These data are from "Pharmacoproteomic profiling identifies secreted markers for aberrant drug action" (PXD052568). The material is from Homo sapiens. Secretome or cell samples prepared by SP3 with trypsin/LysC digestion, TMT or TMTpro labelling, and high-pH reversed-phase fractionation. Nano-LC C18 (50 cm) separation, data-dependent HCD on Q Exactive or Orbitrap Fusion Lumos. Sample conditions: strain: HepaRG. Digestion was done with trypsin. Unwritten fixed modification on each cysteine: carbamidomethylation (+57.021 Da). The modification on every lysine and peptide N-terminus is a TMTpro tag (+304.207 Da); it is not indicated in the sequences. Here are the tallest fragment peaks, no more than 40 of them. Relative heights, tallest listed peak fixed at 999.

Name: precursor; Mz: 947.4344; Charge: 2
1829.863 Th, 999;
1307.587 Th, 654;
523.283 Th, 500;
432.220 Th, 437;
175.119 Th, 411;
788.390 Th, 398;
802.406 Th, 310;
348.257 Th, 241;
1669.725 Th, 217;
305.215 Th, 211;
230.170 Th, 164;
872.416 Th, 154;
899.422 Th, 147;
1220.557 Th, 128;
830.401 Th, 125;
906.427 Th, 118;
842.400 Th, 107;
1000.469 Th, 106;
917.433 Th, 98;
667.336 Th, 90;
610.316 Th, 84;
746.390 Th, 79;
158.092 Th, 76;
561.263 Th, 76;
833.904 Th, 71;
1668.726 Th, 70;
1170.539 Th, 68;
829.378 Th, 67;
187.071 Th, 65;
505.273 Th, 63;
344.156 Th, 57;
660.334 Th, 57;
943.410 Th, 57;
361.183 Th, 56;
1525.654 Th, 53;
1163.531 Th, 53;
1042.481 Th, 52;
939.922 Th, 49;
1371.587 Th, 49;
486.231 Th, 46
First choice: W[Dioxidation]SGYM[Oxidation]EGAVEAGER (90%)
Modifications: dioxidation on W1 and oxidation on M5
Elemental formula: C74[13C]7H121N19[15N]2O29S
Error: +0.4 ppm
Intensity explained: 62%
Bonds covered: 11 of 13
Observed mass: 1892.854 Da
Order not shown by the fragments: G7-A8, G12-E13
Annotated peaks: 158.092 [y_1-NH3] | 175.119 [y_1] | 305.215 [cleaved tag] | 344.156 [y_3-NH3] | 361.183 [y_3] | 432.220 [y_4] | 523.283 [b_1] | 561.263 [y_5] | 610.316 [b_2] | 660.334 [y_6] | 667.336 [b_3] | 788.390 [y_8] | 802.406 [a_4] | 830.401 [b_4] | 899.422 [y_9-H2O] | 917.433 [y_9] | 1000.469 [y_10-CH4SO] | 1042.481 [b_6-CH4SO] | 1163.531 [y_11-CH4SO] | 1170.539 [b_8-CH4SO] | 1220.557 [y_12-CH4SO] | 1307.587 [y_13-CH4SO] | 1371.587 [y_13]